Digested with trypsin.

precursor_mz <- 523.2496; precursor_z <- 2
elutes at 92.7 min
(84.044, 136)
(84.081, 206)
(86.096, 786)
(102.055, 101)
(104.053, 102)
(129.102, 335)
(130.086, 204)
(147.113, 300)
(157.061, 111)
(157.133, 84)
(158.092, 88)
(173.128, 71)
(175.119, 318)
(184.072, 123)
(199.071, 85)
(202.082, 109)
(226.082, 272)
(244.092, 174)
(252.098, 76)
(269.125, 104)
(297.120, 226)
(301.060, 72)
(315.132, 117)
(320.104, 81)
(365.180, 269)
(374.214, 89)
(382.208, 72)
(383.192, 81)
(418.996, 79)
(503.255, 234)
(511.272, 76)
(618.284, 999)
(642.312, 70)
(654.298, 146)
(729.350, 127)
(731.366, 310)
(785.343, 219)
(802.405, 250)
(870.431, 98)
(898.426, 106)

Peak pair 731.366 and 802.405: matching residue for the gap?
The distance between the peaks is 71.039, which fits the residue mass of alanine (A), 71.037.

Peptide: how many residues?
9 residues in total.

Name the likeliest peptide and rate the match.
ENAIDEQAR
Match confidence: 0.99

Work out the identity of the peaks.
E-H2O immonium (84.044); L/I immonium (86.096); a(1) (102.055); y(1)-NH3 (158.092); y(1) (175.119); b(2)-H2O (226.082); b(2) (244.092); b(3)-H2O (297.120); b(3) (315.132); y(3) (374.214); y(4) (503.255); y(5) (618.284); y(6) (731.366); y(7) (802.405); y(8)-H2O (898.426)

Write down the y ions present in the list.
y1, y3, y4, y5, y6 and y7.

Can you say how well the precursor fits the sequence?
theoretical_mz=523.2491; error=+1.0 ppm.

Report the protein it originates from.
Competence protein (AA973_05590, A0A024C9F8, Helicobacter pylori), residues 49 to 57 (shared; other genes: 12).